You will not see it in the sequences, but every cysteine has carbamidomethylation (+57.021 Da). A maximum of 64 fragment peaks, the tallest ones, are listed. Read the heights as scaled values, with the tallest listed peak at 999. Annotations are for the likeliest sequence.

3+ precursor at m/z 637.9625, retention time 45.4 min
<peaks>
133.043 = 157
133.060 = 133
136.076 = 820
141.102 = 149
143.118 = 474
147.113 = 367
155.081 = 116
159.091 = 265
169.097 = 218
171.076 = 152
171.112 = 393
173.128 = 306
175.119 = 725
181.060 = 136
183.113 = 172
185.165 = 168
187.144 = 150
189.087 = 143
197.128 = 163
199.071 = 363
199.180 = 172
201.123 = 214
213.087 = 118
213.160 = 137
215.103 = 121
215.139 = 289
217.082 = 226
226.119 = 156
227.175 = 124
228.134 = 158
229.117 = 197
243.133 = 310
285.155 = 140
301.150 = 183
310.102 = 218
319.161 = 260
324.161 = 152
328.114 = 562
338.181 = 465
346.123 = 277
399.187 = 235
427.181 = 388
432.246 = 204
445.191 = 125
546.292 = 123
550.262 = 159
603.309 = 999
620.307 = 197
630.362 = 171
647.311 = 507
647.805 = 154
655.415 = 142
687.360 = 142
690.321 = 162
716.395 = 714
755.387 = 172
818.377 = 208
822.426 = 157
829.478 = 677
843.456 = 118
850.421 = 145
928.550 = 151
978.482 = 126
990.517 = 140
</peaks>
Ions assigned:
175.119,y1 +R
338.181,y2 +Y
550.262,y4 +PD
647.311,y5 +P
324.161,y5++
818.377,y7 +GN
215.103,b2 +VD
136.076,imm Y
Call: VDSAATSGYEIGNPPDYR
Probability correct: 90%
Other contenders: n/a
PTMs: none
Chemical formula: C82H122N22O31
Monoisotopic mass: 1910.8646 Da
Explained intensity: 19%
Source protein: Low molecular weight phosphotyrosine protein phosphatase (ACP1, P24666)
Taxon: Homo sapiens
Measured neutral mass: 1910.866 Da

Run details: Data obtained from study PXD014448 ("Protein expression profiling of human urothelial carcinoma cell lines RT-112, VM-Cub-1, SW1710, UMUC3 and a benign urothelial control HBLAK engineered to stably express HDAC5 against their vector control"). The sample comes from Homo sapiens. The study examines how stable lentiviral overexpression of HDAC5 changes the proteome of four urothelial carcinoma cell lines (RT112, VM-Cub-1, SW1710, UM-UC-3), each compared with its vector-only control. A benign immortalized urothelial cell line (HBLAK) with vector only was included as a non-cancerous reference. Cells lysed in urea/thiourea/CHAPS buffer, proteins stacked in acrylamide gel, in-gel trypsin digestion; label-free LC-MS on Ultimate 3000 RSLC with 2 h gradient and Q Exactive Plus, data-dependent top10; MaxQuant LFQ. Conditions of this sample: strain: RT-112; material: cultured cells; genotype: HDAC5 overexpression (lentiviral); health: urothelial carcinoma; medium: DMEM GlutaMAX with 10% fetal calf serum. Protease for the digest: trypsin. The peptide ions were fragmented by HCD.